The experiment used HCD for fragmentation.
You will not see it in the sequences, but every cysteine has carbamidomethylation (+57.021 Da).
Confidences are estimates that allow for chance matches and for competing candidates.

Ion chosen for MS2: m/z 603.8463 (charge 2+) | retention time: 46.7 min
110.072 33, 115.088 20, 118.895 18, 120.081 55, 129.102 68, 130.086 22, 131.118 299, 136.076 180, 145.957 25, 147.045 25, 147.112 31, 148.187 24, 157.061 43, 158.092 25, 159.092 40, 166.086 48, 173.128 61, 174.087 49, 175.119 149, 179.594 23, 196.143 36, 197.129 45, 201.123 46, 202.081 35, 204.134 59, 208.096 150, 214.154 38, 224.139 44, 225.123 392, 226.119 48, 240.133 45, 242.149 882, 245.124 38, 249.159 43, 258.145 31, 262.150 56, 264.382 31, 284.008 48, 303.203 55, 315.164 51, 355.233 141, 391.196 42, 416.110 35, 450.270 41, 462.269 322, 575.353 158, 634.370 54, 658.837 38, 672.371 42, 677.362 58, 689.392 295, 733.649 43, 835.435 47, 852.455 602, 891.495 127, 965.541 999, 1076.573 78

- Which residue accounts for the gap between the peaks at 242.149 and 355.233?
  The spacing of 113.084 matches leucine or isoleucine (L/I), whose residue mass is 113.084.

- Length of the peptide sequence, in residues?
  Length: 10 residues.

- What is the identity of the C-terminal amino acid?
  R, arginine.

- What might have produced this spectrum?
    IQLYNLSISR - secure

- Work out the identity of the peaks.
  Y immonium 136.076 | y1-NH3 158.092 | int LS-CO 173.128 | y1 175.119 | int LS 201.123 | a2 214.154 | b2-H2O 224.139 | b2-NH3 225.123 | b2 242.149 | y2-NH3 245.124 | y2 262.150 | int NLS 315.164 | b3 355.233 | int LYN 391.196 | y4 462.269 | y5 575.353 | y6-NH3 672.371 | y6 689.392 | y7-NH3 835.435 | y7 852.455 | y8 965.541 | y9-NH3 1076.573

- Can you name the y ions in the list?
  y1, y2, y4, y5, y6, y7 and y8.

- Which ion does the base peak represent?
  m/z 965.541 corresponds to y8, i.e. the last 8 residues (LYNLSISR), charge 1+.

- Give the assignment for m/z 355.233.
  The signal at m/z 355.233 corresponds to b3, namely the first 3 residues (IQL), charge 1+.

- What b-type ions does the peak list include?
  b2 and b3.